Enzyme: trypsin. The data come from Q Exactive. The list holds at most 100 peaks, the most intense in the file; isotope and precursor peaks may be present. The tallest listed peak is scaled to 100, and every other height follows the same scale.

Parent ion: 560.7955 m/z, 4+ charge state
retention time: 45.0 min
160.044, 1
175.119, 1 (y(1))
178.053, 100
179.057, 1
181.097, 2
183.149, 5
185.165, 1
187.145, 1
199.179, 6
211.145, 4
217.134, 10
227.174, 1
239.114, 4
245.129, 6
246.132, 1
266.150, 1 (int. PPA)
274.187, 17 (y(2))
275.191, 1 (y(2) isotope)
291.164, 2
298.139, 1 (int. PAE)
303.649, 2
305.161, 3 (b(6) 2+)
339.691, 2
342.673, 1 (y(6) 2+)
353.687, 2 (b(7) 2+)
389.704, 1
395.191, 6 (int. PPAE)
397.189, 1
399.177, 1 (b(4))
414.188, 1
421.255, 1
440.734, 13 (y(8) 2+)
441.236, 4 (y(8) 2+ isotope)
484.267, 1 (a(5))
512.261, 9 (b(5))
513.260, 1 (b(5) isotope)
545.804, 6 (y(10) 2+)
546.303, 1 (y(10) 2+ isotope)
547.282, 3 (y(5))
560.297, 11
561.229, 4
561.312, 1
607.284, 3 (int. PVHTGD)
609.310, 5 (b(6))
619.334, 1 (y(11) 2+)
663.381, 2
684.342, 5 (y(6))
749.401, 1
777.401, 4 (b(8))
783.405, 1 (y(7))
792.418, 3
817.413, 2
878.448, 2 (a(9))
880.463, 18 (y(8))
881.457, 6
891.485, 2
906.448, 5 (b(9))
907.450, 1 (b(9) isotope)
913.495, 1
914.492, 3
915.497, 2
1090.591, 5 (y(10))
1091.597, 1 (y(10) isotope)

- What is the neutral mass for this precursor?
  M = (m/z − 1.00728) × 4 = 2239.153 Da.

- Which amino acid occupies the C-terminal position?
  R (arginine).

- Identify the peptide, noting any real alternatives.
  FGHGLPPAEPFPLPVHTGDVR (99%)